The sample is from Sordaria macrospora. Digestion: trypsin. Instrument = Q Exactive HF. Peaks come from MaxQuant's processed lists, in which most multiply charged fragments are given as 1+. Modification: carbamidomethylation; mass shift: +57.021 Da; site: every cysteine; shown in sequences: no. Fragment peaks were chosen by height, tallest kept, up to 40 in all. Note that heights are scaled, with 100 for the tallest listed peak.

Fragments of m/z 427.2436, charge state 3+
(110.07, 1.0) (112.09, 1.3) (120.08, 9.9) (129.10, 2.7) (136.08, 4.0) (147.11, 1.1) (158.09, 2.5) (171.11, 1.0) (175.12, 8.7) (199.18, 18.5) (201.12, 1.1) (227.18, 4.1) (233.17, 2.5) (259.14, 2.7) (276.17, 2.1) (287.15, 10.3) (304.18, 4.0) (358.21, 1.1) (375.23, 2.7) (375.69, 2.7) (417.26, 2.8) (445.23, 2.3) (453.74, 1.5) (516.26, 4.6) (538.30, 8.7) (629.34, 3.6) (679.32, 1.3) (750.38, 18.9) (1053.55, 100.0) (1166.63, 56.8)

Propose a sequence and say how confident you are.
LLFRPDYVTR
ID confidence: almost certain, 99%
Other candidates: none found

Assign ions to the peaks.
y1 +R 175.12
y2 +T 276.17
y3 +V 375.23
y4 +Y 538.30
y6 +PD 750.38
y6^2 375.69
y7^2 +R 453.74
y8 +F 1053.55
y9 +L 1166.63
b2 +LL 227.18
y1-17 158.09
y2-17 259.14
y3-17 358.21
y7-17^2 445.23
a2 199.18
internal-VT 201.12
internal-FR 304.18
internal-LFR 417.26
internal-FRPD 516.26
imm. R-17 112.09
imm. F 120.08
imm. Y 136.08

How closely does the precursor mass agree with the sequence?
+0.4 ppm, based on a calculated m/z of 427.2434.

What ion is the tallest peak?
That peak, m/z 1053.55, is y8: the last 8 residues (FRPDYVTR), charge 1+.

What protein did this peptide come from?
Tricalbin (SMACR_02980, A0A8S8ZX74), residues 1189 to 1198.